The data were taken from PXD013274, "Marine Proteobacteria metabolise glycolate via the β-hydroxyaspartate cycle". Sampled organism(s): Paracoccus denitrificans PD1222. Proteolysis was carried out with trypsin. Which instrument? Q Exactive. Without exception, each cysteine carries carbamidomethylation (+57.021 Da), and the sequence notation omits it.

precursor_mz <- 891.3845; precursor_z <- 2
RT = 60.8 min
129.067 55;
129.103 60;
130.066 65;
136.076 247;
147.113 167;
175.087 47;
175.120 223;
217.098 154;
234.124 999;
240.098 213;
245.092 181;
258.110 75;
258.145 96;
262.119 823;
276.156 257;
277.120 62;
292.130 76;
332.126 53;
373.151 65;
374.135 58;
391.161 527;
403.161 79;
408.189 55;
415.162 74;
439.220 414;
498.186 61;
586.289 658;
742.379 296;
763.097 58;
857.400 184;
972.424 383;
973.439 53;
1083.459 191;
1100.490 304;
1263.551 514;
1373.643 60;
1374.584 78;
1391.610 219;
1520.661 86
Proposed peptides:
* NFEQYQDDGVFYEK	99%
Precursor mass error: -2.0 ppm | Intensity explained: 87% | Cleavages seen: 11 of 13 | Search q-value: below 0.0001 | Protein match: Periplasmic glucan biosynthesis protein, MdoG (Pden_4350, A1BA70) | Residues: 333-346 | Species: Paracoccus denitrificans | Precursor neutral mass: 1780.754 Da
Fragment annotation: 234.124 = a2, 262.119 = b2, 586.289 = y4, 391.161 = b3, 1263.551 = y10, 439.220 = y3, 972.424 = y8, 1100.490 = y9, 742.379 = y6, 276.156 = y2, 136.076 = imm Y, 1391.610 = y11, 240.098 = int(EQ-H2O), 1083.459 = y9-NH3, 857.400 = y7, 245.092 = b2-NH3, 147.113 = y1, 258.145 = y2-H2O, 1520.661 = y12, 1374.584 = y11-NH3, 292.130 = int(QY), 258.110 = int(EQ), 373.151 = b3-H2O, 277.120 = int(FE), 129.103 = y1-H2O, 374.135 = b3-NH3